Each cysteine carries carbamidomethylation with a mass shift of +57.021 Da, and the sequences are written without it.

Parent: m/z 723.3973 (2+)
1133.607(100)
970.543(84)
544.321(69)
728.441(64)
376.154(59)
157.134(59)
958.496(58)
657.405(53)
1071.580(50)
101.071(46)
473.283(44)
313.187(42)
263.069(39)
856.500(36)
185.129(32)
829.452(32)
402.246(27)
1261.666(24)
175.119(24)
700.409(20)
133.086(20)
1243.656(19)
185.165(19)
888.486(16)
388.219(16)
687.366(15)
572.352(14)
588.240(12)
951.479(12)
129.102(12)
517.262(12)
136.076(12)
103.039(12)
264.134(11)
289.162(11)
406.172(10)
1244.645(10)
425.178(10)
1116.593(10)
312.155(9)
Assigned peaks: 175.119 y1 +R, 289.162 y2 +N, 402.246 y3 +L, 473.283 y4 +A, 544.321 y5 +A, 657.405 y6 +I, 728.441 y7 +A, 856.500 y8 +Q, 970.543 y9 +N, 1133.607 y10 +Y, 1261.666 y11 +Q, 185.129 b2 +AI, 313.187 b3 +Q, 1244.645 y11-NH3, 157.134 a2, 406.172 internal-QYN, 101.071 imm Q, 136.076 imm Y
Suggested sequence: AIQYNQAIAALNR (prob. 99%)
Elemental formula: C63H104N20O19; Calculated mass: 1444.7787 Da; Precursor error: +1.0 ppm; Intensity explained: 61%; Bond coverage: 11 of 12; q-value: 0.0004; Measured neutral mass: 1444.780 Da; Stretches of unproven order: A1-I2

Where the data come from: The proteins were cleaved with trypsin. Tandem mass spectra were obtained on Q Exactive. Fragments with a clear isotope pattern were recalculated as singly charged ions.